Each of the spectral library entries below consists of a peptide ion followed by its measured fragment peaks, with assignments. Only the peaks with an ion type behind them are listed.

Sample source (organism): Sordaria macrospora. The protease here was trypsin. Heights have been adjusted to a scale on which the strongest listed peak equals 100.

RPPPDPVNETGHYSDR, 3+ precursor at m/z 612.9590
<pre>
157.109=7 y1-H2O
175.118=19 y1
195.088=2 internal-GH
226.082=2 internal-NE-H2O
244.094=5 internal-NE
254.161=12 b2
290.145=2 y2
310.139=7 internal-PPD
311.171=3 internal-PVN
330.677=8 b6++
339.154=9 y5++
367.665=4 y6++
377.178=9 y3
407.194=5 internal-PPPD
418.189=5 y7++
437.232=3 b8++
473.704=2 y8-H2O++
501.749=2 b9++
504.244=2 internal-PPPDP
539.732=5 y9++
540.241=26 y4
545.284=5 b5-H2O
546.268=6 b5-NH3
563.294=100 b5
606.958=2 p-H2O+++
607.280=5 p-NH3+++
637.787=9 y11++
649.318=1 b12++
660.346=21 b6
677.300=13 y5
731.419=10 a7
734.322=39 y6
759.414=22 b7
835.370=27 y7
840.884=2 y15++
845.459=2 a8
873.451=11 b8
964.411=13 y8
1002.500=10 b9
1060.451=2 y9-H2O
1061.419=3 y9-NH3
1078.456=40 y9
1103.545=2 b10
1160.560=11 b11
1177.527=3 y10
1274.568=4 y11
1662.741=4 b15
</pre>
Confidence in the match: 0.99

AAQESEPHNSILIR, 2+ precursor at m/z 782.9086
<pre>
115.087=2 a2
143.081=4 b2
175.119=8 y1
200.103=3 internal-AQ
235.119=2 internal-PH
240.098=2 internal-QE-H2O
258.109=7 internal-QE
271.140=8 b3
288.202=3 y2
329.146=2 internal-AQE
400.183=6 b4
401.286=6 y3
426.754=2 y7++
469.203=3 b5-H2O
475.284=10 y8++
487.214=3 b5
514.371=2 y4
583.315=2 y10++
598.249=4 b6-H2O
601.402=6 y5
616.258=2 b6
638.836=2 y11-H2O++
647.843=2 y11++
702.867=5 y12-H2O++
703.359=8 y12-NH3++
711.871=4 y12++
715.443=10 y6
747.385=3 y13++
773.903=3 p-H2O++
774.389=3 p-NH3++
850.368=2 b8
852.510=6 y7
932.528=3 y8-NH3
949.558=100 y8
1051.437=2 b10
1078.599=13 y9
1147.610=2 y10-H2O
1164.517=2 b11
1165.632=23 y10
1276.659=2 y11-H2O
1277.603=2 b12
1294.679=16 y11
1390.710=3 b13
1422.725=2 y12
</pre>
Confidence in the match: 0.99